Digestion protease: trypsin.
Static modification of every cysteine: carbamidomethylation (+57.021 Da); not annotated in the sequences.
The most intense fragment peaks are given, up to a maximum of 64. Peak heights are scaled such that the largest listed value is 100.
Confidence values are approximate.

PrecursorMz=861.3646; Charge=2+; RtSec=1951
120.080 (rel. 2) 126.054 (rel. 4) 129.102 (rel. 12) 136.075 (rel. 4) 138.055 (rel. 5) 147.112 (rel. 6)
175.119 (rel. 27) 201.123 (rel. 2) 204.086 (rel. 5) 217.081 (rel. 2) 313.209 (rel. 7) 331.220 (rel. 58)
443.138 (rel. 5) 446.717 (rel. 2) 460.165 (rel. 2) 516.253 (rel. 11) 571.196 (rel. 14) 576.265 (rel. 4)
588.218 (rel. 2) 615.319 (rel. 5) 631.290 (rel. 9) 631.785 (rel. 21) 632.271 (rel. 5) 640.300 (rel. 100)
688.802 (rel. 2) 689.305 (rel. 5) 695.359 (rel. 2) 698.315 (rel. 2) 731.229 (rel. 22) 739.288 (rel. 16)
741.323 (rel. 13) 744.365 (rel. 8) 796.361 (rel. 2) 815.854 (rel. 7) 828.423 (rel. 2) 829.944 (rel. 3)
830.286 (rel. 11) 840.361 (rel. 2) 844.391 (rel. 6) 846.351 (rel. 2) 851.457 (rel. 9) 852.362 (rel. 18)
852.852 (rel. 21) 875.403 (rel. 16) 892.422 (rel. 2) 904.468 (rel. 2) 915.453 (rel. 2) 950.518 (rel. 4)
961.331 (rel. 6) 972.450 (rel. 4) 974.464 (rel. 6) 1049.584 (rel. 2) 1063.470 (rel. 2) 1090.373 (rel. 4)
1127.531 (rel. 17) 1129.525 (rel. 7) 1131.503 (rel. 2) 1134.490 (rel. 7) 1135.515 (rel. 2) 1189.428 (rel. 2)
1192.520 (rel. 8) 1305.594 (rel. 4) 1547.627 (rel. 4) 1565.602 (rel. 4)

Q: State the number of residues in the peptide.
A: 14 residues in total.

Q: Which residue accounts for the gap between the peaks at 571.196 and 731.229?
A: The spacing comes out at 160.033. That corresponds to cysteine (C) with carbamidomethylation, residue mass 160.031.

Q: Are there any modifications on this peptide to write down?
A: Yes. On the peptide: cyclisation to pyroglutamate on the N-terminus.

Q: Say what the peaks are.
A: y(1) = 175.119; y(2) = 331.220; y(7) = 892.422; y(7)(2+) = 446.717; y(9)(2+) = 576.265; y(10)(2+) = 640.300; y(12)(2+) = 741.323; b(4) = 443.138; b(5) = 571.196; b(6) = 731.229; b(7) = 830.286; b(8) = 961.331; b(9) = 1090.373; b(10) = 1189.428; b(13) = 1547.627; y(2)-H2O = 313.209; y(4)-NH3 = 516.253; y(5)-NH3 = 615.319; y(6)-NH3 = 744.365; y(7)-NH3 = 875.403; y(8)-NH3 = 974.464; y(9)-NH3 = 1134.490; y(10)-H2O(2+) = 631.290; y(10)-NH3(2+) = 631.785; y(11)-H2O(2+) = 688.802; y(11)-NH3(2+) = 689.305; p-H2O(2+) = 852.362; p-NH3(2+) = 852.852; ES internal = 217.081; ESDQ internal = 460.165

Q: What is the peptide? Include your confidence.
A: {"(pyro)-QESDQCVMEVSDRR": "99%"}

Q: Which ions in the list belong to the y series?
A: y1, y2, y7, y9, y10 and y12.

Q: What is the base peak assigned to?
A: m/z 640.300: y(10)(2+), the last 10 residues (QCVMEVSDRR), charge 2+.

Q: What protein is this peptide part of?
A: Trefoil factor 2 (TFF2, Q03403, Homo sapiens), residues 76 to 89.